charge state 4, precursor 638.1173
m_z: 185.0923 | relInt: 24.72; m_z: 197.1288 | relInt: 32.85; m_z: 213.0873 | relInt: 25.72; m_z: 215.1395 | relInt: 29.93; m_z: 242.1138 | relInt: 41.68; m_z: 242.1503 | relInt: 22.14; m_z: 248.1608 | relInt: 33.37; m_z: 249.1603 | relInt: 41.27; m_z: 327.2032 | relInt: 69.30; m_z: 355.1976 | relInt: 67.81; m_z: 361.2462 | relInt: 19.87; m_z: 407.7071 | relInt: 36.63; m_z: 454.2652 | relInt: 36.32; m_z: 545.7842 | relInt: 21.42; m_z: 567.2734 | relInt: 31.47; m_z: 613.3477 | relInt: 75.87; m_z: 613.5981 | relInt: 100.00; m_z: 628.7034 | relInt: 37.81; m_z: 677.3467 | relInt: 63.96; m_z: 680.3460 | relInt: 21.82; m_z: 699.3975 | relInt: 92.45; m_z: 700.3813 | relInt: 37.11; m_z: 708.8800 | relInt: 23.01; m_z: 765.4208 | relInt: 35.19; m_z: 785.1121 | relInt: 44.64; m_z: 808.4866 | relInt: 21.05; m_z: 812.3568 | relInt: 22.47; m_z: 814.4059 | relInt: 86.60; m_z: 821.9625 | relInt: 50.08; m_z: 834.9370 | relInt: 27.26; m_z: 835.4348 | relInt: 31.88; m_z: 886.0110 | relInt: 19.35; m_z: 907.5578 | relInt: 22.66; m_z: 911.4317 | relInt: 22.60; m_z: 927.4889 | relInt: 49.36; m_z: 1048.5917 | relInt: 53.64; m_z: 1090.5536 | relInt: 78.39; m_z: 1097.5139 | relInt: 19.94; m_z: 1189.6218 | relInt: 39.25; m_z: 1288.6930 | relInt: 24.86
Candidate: VPSGLPDLKLLQVVYLHSNN[+0.9840]ITK - fair; alternatively VPSGLPDLKLLQVVYLHSN[+0.9840]NITK - speculative
Taxon: Homo sapiens
Peak annotations under the best match: 185.0923 = int. PS, 197.1288 = b2, 213.0873 = int. PD, 215.1395 = int. IT, 242.1138 = int. PSG, 242.1503 = int. LQ, 248.1608 = y2, 327.2032 = int. QVV, 355.1976 = int. PSGL, 361.2462 = y3, 407.7071 = y7^2, 454.2652 = b5, 545.7842 = y9^2, 613.3477 = y22^4, 613.5981 = y22^4 M+1, 628.7034 = y16^3, 677.3467 = y6, 699.3975 = y18^3, 708.8800 = y12^2, 765.4208 = y13^2, 785.1121 = y21^3, 814.4059 = y7, 821.9625 = y14^2, 886.0110 = y15^2, 927.4889 = y8, 1048.5917 = y18^2, 1090.5536 = y9, 1189.6218 = y10, 1288.6930 = y11

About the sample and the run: Origin (species): Homo sapiens. Experimental condition: material: lung tissue; clinical group: adjacent non-malignant lung tissue; method: nanoLC-MS/MS, Q Exactive Plus, data-dependent, label-free. The digest was prepared with trypsin. Fragmentation type: HCD.